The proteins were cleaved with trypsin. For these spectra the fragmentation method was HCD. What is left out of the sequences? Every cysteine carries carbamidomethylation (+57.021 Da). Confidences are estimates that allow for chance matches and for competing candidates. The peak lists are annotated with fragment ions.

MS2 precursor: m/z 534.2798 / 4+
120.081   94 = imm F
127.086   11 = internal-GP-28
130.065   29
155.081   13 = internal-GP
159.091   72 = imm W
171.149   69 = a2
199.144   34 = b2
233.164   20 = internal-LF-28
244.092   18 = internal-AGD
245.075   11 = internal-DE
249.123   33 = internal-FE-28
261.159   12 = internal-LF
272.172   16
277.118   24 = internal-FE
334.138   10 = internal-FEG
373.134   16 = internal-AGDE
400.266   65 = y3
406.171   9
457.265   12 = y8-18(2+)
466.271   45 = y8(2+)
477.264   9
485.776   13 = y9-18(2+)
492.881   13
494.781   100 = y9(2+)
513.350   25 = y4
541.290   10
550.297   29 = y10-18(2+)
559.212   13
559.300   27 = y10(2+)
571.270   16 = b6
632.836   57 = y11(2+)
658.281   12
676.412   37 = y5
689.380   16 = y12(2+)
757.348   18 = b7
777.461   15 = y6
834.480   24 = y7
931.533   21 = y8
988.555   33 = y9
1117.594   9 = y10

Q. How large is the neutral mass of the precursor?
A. Take the m/z, subtract 1.00728, multiply what remains by 4, and you get 2133.090 Da.

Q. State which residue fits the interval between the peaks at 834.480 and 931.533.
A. gap=97.053; residue=proline (P); residue mass=97.053

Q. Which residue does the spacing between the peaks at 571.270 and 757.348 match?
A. The spacing comes out at 186.078. That corresponds to tryptophan (W), residue mass 186.079.

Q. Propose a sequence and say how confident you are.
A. VVAGDEWLFEGPGTYIPRK
Confidence: confident, 99%

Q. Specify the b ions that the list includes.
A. b2, b6 and b7.

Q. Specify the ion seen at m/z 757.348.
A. m/z 757.348 = b7; the first 7 residues (VVAGDEW), charge 1+.

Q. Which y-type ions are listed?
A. y3, y4, y5, y6, y7, y8, y9, y10, y11 and y12.